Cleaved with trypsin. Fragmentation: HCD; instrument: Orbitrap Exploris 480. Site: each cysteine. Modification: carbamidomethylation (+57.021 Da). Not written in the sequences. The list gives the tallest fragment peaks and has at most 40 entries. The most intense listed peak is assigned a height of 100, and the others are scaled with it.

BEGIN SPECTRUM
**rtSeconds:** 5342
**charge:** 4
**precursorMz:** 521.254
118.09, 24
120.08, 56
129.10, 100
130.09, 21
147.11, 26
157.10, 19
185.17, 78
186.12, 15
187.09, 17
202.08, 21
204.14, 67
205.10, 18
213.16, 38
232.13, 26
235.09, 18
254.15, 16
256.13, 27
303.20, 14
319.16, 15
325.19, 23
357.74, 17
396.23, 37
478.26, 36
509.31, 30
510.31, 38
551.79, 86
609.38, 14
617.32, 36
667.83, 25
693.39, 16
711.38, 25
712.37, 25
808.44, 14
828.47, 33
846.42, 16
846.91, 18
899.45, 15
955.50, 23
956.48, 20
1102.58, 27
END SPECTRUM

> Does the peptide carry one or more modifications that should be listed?
No, none to report.

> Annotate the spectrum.
y1-H2O	129.10
y9++	551.79
y2	204.14
imm. F	120.08
y8++	478.26
y10++	617.32
y9	1102.58
y1	147.11
y11++	667.83
y8	955.50
y1-NH3	130.09
internal VG	157.10
a2	235.09
b3-H2O++	187.09
y14++	846.42
y2-H2O	186.12
y3	303.20
y7	808.44

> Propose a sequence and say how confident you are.
MMKDLETMFFDRSFVGK (secure, 99%)

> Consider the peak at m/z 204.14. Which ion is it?
Ion: y2. m/z: 204.14. Corresponds to the last 2 residues (GK), charge 1+.

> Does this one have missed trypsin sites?
Yes: after K3 and R12 (2 in all).

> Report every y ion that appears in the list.
y1, y2, y3, y7, y8, y9, y10, y11 and y14.

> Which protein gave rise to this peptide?
Phosphoglucomutase-1 (PGM1, G1KHK5, Anolis carolinensis), residues 441 to 457 (not unique: other genes encoding it, 1).